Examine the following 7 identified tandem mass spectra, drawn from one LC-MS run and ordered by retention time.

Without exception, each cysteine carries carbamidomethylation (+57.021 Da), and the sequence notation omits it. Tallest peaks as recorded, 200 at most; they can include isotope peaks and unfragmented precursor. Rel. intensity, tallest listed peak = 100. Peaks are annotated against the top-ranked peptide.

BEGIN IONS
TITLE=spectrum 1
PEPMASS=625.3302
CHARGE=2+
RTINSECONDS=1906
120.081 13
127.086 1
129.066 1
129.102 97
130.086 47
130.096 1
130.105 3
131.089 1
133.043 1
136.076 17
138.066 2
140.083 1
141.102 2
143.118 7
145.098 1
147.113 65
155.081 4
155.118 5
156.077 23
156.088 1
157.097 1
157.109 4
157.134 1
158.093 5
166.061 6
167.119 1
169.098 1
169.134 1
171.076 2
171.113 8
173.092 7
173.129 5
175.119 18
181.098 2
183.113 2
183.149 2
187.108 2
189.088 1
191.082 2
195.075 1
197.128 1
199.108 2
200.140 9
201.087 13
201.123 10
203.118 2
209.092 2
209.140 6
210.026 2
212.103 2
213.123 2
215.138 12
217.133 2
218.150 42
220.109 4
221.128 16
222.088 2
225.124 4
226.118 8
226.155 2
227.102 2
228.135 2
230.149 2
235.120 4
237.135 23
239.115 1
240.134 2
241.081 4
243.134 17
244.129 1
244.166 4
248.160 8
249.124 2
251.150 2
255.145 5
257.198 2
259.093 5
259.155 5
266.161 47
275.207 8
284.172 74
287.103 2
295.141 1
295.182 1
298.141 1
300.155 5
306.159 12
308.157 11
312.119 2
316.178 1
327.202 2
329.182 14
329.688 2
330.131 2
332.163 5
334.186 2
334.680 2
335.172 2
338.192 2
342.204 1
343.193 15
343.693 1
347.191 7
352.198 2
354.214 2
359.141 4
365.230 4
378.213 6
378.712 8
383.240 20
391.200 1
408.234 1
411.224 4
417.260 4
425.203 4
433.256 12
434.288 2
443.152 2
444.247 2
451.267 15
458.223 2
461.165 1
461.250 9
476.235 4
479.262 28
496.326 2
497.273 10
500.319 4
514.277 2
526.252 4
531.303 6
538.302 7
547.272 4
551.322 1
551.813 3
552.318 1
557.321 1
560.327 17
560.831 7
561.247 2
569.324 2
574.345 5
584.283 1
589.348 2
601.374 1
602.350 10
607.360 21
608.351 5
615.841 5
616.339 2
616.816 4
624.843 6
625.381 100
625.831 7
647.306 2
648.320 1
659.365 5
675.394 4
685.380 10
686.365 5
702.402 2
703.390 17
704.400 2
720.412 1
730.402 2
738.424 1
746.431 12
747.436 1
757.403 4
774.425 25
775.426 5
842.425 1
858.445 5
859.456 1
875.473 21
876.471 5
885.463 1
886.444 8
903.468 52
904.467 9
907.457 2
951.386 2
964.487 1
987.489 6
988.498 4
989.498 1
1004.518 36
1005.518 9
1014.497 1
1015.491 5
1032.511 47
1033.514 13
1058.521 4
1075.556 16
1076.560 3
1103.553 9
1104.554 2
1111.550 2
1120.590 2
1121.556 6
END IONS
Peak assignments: immonium F = 120.081 | y1-H2O = 129.102 | y1-NH3 = 130.086 | y1-H2O isotope = 130.105 | y1-NH3 isotope = 131.089 | y1 = 147.113 | y2-H2O = 200.140 | y2-NH3 = 201.123 | y2 = 218.150 | ATA-H2O internal = 226.118 | ATA internal = 244.129 | AEE-H2O internal = 312.119 | y3-H2O = 329.182 | AEE internal = 330.131 | b6-H2O++ = 343.193 | b6-H2O++ isotope = 343.693 | y3 = 347.191 | b6++ = 352.198 | b7-H2O++ = 378.712 | b3 = 417.260 | y4-H2O = 458.223 | y4 = 476.235 | b4-NH3 = 514.277 | b4 = 531.303 | y5 = 547.272 | prec-NH3++ = 616.816 | y6 = 648.320 | a6 = 675.394 | b6-H2O = 685.380 | b6-NH3 = 686.365 | b6 = 703.390 | b6 isotope = 704.400 | a7 = 746.431 | a7 isotope = 747.436 | b7-NH3 = 757.403 | b7 = 774.425 | b7 isotope = 775.426 | a8 = 875.473 | a8 isotope = 876.471 | b8-H2O = 885.463 | b8-NH3 = 886.444 | b8 = 903.468 | b8 isotope = 904.467 | a9 = 1004.518 | a9 isotope = 1005.518 | b9-H2O = 1014.497 | b9-NH3 = 1015.491 | b9 = 1032.511 | b9 isotope = 1033.514 | a10 = 1075.556 | a10 isotope = 1076.560 | b10 = 1103.553 | b10 isotope = 1104.554
Best match: RFINATAEEAK - firm
Precursor error: -0.3 ppm | Share of listed intensity explained: 44% | Measured neutral mass: 1248.646 Da | Order not shown by the fragments: R1-I3

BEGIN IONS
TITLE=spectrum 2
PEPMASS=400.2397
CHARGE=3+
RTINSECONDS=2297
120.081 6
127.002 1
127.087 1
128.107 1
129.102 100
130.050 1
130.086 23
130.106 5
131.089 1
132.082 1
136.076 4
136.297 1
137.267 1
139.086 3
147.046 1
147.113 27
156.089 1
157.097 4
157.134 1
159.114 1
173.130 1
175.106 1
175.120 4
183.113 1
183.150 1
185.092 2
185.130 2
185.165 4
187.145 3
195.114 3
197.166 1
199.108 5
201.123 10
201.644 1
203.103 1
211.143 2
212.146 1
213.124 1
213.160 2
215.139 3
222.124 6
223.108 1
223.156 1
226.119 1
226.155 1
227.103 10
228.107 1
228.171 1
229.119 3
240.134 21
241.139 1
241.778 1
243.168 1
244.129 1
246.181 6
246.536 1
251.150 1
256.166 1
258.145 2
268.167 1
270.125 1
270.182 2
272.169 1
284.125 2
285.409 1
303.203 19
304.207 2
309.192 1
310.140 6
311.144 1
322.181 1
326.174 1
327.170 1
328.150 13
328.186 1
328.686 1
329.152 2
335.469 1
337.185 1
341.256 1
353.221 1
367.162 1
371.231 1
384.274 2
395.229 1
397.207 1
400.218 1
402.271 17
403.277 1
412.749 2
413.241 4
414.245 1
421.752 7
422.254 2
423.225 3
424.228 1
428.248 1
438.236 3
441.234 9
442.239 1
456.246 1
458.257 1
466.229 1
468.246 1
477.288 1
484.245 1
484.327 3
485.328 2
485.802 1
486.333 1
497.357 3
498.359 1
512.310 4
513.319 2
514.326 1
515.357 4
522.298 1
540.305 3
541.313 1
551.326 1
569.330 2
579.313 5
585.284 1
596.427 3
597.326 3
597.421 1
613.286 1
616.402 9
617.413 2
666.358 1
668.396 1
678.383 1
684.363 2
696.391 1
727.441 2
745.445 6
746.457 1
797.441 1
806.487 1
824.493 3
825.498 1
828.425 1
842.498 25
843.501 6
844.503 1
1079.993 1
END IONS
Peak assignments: y1-H2O = 129.102 | y1-NH3 = 130.086 | y1-H2O isotope = 130.106 | y1-NH3 isotope = 131.089 | y1 = 147.113 | a2 = 201.123 | y2-H2O = 228.171 | b2 = 229.119 | y2 = 246.181 | VGV internal = 256.166 | LVG internal = 270.182 | y3 = 303.203 | y3 isotope = 304.207 | PET-H2O internal = 310.140 | PET-H2O internal isotope = 311.144 | PET internal = 328.150 | PET internal isotope = 329.152 | TLVG internal = 371.231 | y4 = 402.271 | y4 isotope = 403.277 | y8-H2O++ = 412.749 | y8-NH3++ = 413.241 | y8++ = 421.752 | y8++ isotope = 422.254 | PETL internal = 441.234 | PETL internal isotope = 442.239 | KPET internal = 456.246 | y9-NH3++ = 477.288 | y9++ = 485.802 | y5 = 515.357 | PETLV internal = 540.305 | PETLV internal isotope = 541.313 | PETLVG internal = 597.326 | y6 = 616.402 | b6 = 684.363 | y7-H2O = 727.441 | y7 = 745.445 | b7 = 797.441 | y8-H2O = 824.493 | y8-H2O isotope = 825.498 | y8 = 842.498 | y8 isotope = 843.501 | y8 2nd isotope = 844.503
Best match: VEKPETLVGVK - firm
Precursor error: +0.3 ppm | Share of listed intensity explained: 66% | Measured neutral mass: 1197.697 Da | Order not shown by the fragments: V1-E2

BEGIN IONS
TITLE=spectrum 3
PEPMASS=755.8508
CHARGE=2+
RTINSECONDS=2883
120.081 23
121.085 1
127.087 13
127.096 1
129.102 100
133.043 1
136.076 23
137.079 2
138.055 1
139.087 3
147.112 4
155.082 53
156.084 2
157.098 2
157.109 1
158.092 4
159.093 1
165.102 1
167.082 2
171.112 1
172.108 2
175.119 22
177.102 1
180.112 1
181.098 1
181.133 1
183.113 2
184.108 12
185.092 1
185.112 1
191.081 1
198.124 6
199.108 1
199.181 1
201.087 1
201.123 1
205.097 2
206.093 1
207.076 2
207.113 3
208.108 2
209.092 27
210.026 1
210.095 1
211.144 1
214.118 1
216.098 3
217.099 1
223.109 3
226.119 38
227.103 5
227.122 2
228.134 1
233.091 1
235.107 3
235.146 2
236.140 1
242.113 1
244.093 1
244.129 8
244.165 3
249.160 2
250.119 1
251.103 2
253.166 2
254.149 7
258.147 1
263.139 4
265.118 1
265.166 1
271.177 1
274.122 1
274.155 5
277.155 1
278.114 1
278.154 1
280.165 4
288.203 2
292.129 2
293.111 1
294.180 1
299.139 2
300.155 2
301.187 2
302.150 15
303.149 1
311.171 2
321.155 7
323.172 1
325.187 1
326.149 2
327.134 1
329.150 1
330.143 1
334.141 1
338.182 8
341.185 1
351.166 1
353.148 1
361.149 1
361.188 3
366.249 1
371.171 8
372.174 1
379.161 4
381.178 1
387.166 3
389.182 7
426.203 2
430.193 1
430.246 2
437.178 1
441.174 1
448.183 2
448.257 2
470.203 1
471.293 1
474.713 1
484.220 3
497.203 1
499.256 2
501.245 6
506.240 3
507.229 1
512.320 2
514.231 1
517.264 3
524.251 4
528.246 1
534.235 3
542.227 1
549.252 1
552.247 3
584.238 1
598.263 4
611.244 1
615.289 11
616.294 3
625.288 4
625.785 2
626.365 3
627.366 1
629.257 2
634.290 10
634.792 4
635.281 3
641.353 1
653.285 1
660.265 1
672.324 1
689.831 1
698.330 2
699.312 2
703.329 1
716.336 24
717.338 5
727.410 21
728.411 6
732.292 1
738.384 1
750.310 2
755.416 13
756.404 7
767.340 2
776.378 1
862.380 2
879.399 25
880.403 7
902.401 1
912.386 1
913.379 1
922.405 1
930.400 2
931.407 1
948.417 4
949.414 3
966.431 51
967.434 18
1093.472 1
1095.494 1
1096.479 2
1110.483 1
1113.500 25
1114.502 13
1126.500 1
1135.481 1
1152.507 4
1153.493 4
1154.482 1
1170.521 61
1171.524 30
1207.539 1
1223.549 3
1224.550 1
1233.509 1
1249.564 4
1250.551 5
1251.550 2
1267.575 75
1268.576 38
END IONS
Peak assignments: immonium F = 120.081 | immonium F isotope = 121.085 | PG-CO internal = 127.087 | immonium Y = 136.076 | immonium Y isotope = 137.079 | PG internal = 155.082 | PG internal isotope = 156.084 | y1-H2O = 157.109 | y1-NH3 = 158.092 | y1 = 175.119 | GF-CO internal = 177.102 | GF internal = 205.097 | FS-CO internal = 207.113 | TN internal = 216.098 | FS-H2O internal = 217.099 | SY-CO internal = 223.109 | b2-H2O = 226.119 | b2-NH3 = 227.103 | b2-H2O isotope = 227.122 | SY-H2O internal = 233.091 | FS internal = 235.107 | b2 = 244.129 | NY-CO internal = 250.119 | SY internal = 251.103 | YT internal = 265.118 | NY internal = 278.114 | GFS internal = 292.129 | YY-CO internal = 299.139 | PGF internal = 302.150 | y2-NH3 = 321.155 | b3-H2O = 323.172 | YY internal = 327.134 | y2 = 338.182 | b3 = 341.185 | YTN-H2O internal = 361.149 | YTN internal = 379.161 | b4-NH3 = 381.178 | b7-H2O++ = 389.182 | KPGF internal = 430.246 | NYY internal = 441.174 | y7-H2O++ = 474.713 | y3-NH3 = 484.220 | y3 = 501.245 | b5-NH3 = 528.246 | YTNY internal = 542.227 | PGFSY internal = 552.247 | y4-NH3 = 598.263 | y4 = 615.289 | y4 isotope = 616.294 | y10-H2O++ = 625.288 | y10-H2O++ isotope = 625.785 | y10++ = 634.290 | y10++ isotope = 634.792 | y11-NH3++ = 689.831 | y5-NH3 = 699.312 | y5 = 716.336 | y5 isotope = 717.338 | y6-NH3 = 862.380 | y6 = 879.399 | y6 isotope = 880.403 | y7-H2O = 948.417 | y7-H2O isotope = 949.414 | y7 = 966.431 | y7 isotope = 967.434 | y8-H2O = 1095.494 | y8-NH3 = 1096.479 | y8 = 1113.500 | y8 isotope = 1114.502 | y9-H2O = 1152.507 | y9-NH3 = 1153.493 | y9 = 1170.521 | y9 isotope = 1171.524 | y10-H2O = 1249.564 | y10-NH3 = 1250.551 | y10-NH3 isotope = 1251.550 | y10 = 1267.575 | y10 isotope = 1268.576
Best match: DKPGFSYTNYYR - firm
Precursor error: -1.2 ppm | Share of listed intensity explained: 67% | Measured neutral mass: 1509.687 Da | Order not shown by the fragments: D1-K2

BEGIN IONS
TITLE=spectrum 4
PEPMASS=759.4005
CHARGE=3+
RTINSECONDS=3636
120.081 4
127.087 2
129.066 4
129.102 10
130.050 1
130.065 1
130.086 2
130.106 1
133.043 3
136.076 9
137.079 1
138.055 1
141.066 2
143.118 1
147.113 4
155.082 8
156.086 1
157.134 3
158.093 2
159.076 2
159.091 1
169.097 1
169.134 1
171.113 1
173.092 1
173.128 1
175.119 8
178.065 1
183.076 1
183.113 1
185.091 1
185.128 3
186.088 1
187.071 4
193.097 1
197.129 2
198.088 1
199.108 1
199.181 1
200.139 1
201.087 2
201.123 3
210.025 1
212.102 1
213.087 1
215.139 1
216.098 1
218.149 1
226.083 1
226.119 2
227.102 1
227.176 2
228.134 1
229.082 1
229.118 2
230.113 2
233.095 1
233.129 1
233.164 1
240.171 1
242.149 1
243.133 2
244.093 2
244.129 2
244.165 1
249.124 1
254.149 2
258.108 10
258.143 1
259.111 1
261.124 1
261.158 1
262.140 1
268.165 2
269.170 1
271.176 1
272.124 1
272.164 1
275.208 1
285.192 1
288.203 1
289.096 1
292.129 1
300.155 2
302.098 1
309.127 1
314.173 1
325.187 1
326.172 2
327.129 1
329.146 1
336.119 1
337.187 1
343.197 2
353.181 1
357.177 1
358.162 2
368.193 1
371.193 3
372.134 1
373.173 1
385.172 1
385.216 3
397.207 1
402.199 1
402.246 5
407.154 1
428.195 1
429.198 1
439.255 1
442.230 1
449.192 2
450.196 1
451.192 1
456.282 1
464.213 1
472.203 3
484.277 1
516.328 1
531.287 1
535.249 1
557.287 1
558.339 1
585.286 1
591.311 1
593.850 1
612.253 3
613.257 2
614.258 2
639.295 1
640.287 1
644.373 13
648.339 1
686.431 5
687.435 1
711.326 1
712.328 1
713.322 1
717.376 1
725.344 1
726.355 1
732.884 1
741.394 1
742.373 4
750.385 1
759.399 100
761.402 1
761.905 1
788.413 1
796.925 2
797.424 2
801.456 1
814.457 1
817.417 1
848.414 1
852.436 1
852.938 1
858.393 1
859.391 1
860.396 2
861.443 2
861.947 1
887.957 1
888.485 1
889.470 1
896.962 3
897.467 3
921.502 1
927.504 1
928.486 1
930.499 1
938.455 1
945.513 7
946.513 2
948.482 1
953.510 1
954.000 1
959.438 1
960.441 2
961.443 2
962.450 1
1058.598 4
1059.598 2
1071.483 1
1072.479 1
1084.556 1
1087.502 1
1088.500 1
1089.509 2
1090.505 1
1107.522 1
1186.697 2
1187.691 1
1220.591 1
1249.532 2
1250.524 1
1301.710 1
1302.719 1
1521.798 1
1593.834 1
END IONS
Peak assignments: b2 = 129.066 | y1-H2O = 129.102 | y1-NH3 = 130.086 | immonium Y = 136.076 | immonium Y isotope = 137.079 | y1 = 147.113 | a3 = 230.113 | y2-NH3 = 244.129 | b3 = 258.108 | LGS internal = 258.143 | b3 isotope = 259.111 | y2 = 261.158 | AEA internal = 272.124 | AGY internal = 292.129 | GEL internal = 300.155 | LAE internal = 314.173 | AEAG internal = 329.146 | GYD internal = 336.119 | y3-NH3 = 343.197 | b4-H2O = 353.181 | b4 = 371.193 | LGSD internal = 373.173 | AGYD internal = 407.154 | a5 = 456.282 | GYDK internal = 464.213 | b5 = 484.277 | y4 = 516.328 | y11++ = 593.850 | y6 = 686.431 | y6 isotope = 687.435 | prec+++ = 759.399 | y14++ = 761.402 | y14++ isotope = 761.905 | y15-NH3++ = 788.413 | y15++ = 796.925 | y15++ isotope = 797.424 | y7 = 801.456 | y16-H2O++ = 852.436 | y16-H2O++ isotope = 852.938 | y16++ = 861.443 | y16++ isotope = 861.947 | y17-H2O++ = 887.957 | y8 = 888.485 | y17++ = 896.962 | y17++ isotope = 897.467 | y9-H2O = 927.504 | y9-NH3 = 928.486 | y9 = 945.513 | y9 isotope = 946.513 | y18++ = 953.510 | y10 = 1058.598 | y10 isotope = 1059.598 | y11 = 1186.697 | y11 isotope = 1187.691 | y12 = 1301.710 | y12 isotope = 1302.719 | y14 = 1521.798
Best match: AGELLAEAGYDKLGSDGIRVNK - firm
Precursor error: -0.5 ppm | Share of listed intensity explained: 52% | Measured neutral mass: 2275.180 Da | Order not shown by the fragments: A1-G2, G9-Y10, G17-I18, R19-V20

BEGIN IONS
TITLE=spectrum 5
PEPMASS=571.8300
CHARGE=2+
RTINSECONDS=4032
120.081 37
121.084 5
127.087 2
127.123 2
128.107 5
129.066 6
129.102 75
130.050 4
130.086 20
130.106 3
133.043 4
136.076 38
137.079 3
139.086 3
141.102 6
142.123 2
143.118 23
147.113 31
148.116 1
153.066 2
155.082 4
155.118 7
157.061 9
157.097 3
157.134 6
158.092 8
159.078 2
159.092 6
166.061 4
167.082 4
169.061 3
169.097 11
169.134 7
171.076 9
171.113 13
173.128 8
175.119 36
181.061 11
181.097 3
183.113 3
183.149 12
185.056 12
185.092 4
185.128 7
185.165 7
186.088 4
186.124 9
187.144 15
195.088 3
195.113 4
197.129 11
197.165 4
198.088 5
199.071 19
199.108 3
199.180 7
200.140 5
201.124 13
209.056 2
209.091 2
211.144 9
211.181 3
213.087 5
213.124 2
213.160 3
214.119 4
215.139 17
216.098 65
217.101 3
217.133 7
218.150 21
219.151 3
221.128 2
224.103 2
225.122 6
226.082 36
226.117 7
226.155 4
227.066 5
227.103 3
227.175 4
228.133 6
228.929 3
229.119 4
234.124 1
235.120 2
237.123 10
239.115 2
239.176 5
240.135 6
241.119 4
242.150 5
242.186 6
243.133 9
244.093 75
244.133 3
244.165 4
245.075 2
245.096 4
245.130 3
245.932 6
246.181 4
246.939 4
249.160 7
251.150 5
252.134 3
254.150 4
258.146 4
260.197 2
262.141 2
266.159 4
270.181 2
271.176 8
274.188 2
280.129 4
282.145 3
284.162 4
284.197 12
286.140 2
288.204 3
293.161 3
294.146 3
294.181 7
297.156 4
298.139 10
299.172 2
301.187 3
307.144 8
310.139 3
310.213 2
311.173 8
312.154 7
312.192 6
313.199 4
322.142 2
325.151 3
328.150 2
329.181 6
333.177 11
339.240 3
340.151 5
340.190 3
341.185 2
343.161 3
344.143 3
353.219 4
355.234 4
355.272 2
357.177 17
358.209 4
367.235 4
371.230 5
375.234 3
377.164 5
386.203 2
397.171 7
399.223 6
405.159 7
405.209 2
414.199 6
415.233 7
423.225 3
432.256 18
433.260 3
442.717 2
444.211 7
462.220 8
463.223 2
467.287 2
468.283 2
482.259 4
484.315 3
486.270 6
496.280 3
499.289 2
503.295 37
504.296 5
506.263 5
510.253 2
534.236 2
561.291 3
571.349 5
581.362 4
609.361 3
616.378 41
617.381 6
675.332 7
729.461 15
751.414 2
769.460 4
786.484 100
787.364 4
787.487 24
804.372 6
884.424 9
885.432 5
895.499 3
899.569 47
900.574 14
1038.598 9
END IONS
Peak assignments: AG internal = 129.066 | IG-CO internal = 143.118 | LA-CO internal = 157.134 | y1-NH3 = 158.092 | IG internal = 171.113 | SI-CO internal = 173.128 | y1 = 175.119 | SI-H2O internal = 183.113 | LA internal = 185.128 | LL-CO internal = 199.180 | SI internal = 201.124 | EI-CO internal = 215.139 | a2 = 216.098 | a2 isotope = 217.101 | EI-H2O internal = 225.122 | b2-H2O = 226.082 | b2-NH3 = 227.066 | LL internal = 227.175 | GSI-H2O internal = 240.135 | LAG internal = 242.150 | EI internal = 243.133 | b2 = 244.093 | GSI internal = 258.146 | y2-NH3 = 271.176 | IGL internal = 284.197 | y2 = 288.204 | a3 = 329.181 | b3-NH3 = 340.151 | GLLA internal = 355.234 | b3 = 357.177 | y3-NH3 = 358.209 | y3 = 375.234 | a4 = 386.203 | b4-NH3 = 397.171 | b4 = 414.199 | y4-NH3 = 415.233 | y4 = 432.256 | y4 isotope = 433.260 | y5-NH3 = 486.270 | y5 = 503.295 | y5 isotope = 504.296 | b5-NH3 = 510.253 | y6 = 616.378 | y6 isotope = 617.381 | y7 = 729.461 | y8-NH3 = 769.460 | y8 = 786.484 | y8 isotope = 787.487 | y9 = 899.569 | y9 isotope = 900.574
Best match: NEIGLLAGSIR - firm
Precursor error: -0.1 ppm | Share of listed intensity explained: 47% | Measured neutral mass: 1141.645 Da | Order not shown by the fragments: N1-E2

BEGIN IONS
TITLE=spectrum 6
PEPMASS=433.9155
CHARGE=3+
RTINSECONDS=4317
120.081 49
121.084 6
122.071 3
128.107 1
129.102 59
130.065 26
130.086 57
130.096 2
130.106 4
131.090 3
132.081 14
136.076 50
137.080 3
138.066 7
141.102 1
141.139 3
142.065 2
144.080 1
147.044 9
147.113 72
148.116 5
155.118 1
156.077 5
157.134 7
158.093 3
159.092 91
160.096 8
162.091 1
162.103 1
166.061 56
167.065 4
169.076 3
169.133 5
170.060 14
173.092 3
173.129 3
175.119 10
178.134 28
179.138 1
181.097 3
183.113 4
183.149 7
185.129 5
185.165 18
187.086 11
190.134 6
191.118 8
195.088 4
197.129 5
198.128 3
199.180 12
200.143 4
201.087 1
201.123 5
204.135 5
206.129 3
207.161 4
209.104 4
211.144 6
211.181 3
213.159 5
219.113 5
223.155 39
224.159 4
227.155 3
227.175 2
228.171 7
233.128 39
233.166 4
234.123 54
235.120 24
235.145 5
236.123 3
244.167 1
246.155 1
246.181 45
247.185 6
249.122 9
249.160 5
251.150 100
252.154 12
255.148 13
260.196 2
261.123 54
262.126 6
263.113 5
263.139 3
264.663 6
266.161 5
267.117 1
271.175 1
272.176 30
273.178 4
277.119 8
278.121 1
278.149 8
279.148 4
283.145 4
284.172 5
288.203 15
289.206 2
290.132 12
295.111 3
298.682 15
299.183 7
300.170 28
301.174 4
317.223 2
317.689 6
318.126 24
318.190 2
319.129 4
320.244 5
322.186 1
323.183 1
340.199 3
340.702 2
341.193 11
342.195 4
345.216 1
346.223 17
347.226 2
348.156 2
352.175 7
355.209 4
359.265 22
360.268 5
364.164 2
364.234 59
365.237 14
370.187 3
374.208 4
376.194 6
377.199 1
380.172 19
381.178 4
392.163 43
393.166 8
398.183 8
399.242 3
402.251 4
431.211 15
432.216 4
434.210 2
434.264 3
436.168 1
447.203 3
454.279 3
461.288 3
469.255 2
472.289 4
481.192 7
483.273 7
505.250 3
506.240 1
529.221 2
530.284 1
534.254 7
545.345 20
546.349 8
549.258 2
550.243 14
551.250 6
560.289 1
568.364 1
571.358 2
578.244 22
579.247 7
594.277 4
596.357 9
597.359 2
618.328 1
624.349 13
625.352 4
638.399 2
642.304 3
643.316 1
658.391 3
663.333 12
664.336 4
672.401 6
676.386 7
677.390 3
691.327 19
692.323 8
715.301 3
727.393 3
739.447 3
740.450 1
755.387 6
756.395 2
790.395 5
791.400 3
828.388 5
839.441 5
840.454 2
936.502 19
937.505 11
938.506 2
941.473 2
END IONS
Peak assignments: y1-H2O = 129.102 | y1-NH3 = 130.086 | y1-NH3 isotope = 131.090 | immonium Y = 136.076 | immonium Y isotope = 137.080 | y1 = 147.113 | y1 isotope = 148.116 | immonium W = 159.092 | immonium W isotope = 160.096 | a2 = 199.180 | b2 = 227.175 | y2-H2O = 228.171 | y2 = 246.181 | y2 isotope = 247.185 | y4-NH3++ = 264.663 | b3-H2O = 346.223 | b3-H2O isotope = 347.226 | y3 = 359.265 | y3 isotope = 360.268 | b3 = 364.234 | b3 isotope = 365.237 | PYM internal = 392.163 | PYM internal isotope = 393.166 | HPY internal = 398.183 | WLV internal = 399.242 | MWL internal = 431.211 | MWL internal isotope = 432.216 | b4 = 461.288 | YMW internal = 481.192 | HPYM internal = 529.221 | y4 = 545.345 | y4 isotope = 546.349 | PYMW internal = 578.244 | PYMW internal isotope = 579.247 | YMWL internal = 594.277 | a5 = 596.357 | a5 isotope = 597.359 | b5 = 624.349 | b5 isotope = 625.352 | y5 = 676.386 | y5 isotope = 677.390 | PYMWL internal = 691.327 | a6 = 727.393 | b6 = 755.387 | b6 isotope = 756.395 | PYMWLV internal = 790.395 | PYMWLV internal isotope = 791.400 | y6 = 839.441 | y7 = 936.502 | y7 isotope = 937.505 | y7 2nd isotope = 938.506 | b7 = 941.473
Best match: LLHPYMWLVK - good
Precursor error: +2.9 ppm | Share of listed intensity explained: 41% | Measured neutral mass: 1298.725 Da | Order not shown by the fragments: none

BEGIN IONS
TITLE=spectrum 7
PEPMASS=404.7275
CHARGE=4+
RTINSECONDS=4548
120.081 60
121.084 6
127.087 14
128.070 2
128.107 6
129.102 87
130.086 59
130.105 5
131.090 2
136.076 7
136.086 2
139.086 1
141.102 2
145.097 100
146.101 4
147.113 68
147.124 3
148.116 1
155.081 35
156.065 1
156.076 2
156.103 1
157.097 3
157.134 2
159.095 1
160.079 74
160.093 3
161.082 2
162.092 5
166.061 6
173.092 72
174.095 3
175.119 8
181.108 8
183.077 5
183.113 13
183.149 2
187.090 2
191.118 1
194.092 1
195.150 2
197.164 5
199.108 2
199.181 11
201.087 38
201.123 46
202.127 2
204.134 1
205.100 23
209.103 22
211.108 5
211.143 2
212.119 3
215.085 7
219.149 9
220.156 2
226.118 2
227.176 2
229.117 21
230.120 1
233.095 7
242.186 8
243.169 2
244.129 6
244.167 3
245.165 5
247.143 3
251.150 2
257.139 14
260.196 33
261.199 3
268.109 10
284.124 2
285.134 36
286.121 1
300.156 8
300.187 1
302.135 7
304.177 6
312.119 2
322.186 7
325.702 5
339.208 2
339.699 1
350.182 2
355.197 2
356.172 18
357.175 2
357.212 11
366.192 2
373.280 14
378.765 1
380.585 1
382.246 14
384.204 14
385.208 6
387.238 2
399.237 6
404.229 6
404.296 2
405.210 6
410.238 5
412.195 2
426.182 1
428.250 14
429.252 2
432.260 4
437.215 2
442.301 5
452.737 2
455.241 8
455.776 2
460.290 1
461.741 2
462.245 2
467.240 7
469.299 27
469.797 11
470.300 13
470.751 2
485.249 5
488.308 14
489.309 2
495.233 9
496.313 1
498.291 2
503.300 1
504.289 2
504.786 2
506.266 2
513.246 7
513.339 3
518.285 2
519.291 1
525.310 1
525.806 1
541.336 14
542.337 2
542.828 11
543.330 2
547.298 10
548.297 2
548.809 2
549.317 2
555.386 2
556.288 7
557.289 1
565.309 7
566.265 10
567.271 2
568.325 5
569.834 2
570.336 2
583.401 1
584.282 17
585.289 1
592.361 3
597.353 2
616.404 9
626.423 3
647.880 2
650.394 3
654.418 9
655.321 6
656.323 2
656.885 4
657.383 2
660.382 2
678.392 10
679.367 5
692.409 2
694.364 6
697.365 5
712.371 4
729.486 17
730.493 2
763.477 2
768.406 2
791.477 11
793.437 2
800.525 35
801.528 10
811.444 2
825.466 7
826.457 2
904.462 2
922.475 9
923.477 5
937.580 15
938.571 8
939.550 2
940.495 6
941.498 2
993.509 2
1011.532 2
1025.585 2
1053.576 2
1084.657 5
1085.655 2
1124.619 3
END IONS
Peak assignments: immonium F = 120.081 | immonium F isotope = 121.084 | y1-H2O = 129.102 | y1-NH3 = 130.086 | y1-H2O isotope = 130.105 | y1-NH3 isotope = 131.090 | y1 = 147.113 | y1 isotope = 148.116 | a2 = 205.100 | b2-H2O = 215.085 | b2 = 233.095 | y2-H2O = 242.186 | y2-NH3 = 243.169 | y2 = 260.196 | y2 isotope = 261.199 | TAE-H2O internal = 284.124 | b3-H2O = 286.121 | AEV internal = 300.156 | y5-NH3++ = 300.187 | TAE internal = 302.135 | HAL internal = 322.186 | FHA internal = 356.172 | FHA internal isotope = 357.175 | LKD internal = 357.212 | y3 = 373.280 | VFH internal = 384.204 | VFH internal isotope = 385.208 | ALKD internal = 428.250 | ALKD internal isotope = 429.252 | VFHA internal = 455.241 | y8-H2O++ = 460.290 | y8++ = 469.299 | y8++ isotope = 469.797 | y4-H2O = 470.300 | y4 = 488.308 | y4 isotope = 489.309 | EVFH internal = 513.246 | y9++ = 542.828 | y9++ isotope = 543.330 | b10-NH3++ = 556.288 | y10++ = 592.361 | y5 = 616.404 | y11-H2O++ = 647.880 | y11++ = 656.885 | y11++ isotope = 657.383 | y12++ = 692.409 | y6 = 729.486 | y6 isotope = 730.493 | y7 = 800.525 | y7 isotope = 801.528 | y8 = 937.580 | y9 = 1084.657 | y9 isotope = 1085.655
Best match: MTAEVFHALKDILK - firm
Precursor error: +0.3 ppm | Share of listed intensity explained: 41% | Measured neutral mass: 1614.881 Da | Order not shown by the fragments: M1-T2

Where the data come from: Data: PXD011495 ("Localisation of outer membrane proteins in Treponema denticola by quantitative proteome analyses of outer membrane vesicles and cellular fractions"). The origin of the sample is Treponema denticola ATCC 35405. Proteolysis: trypsin. MS used: Q Exactive.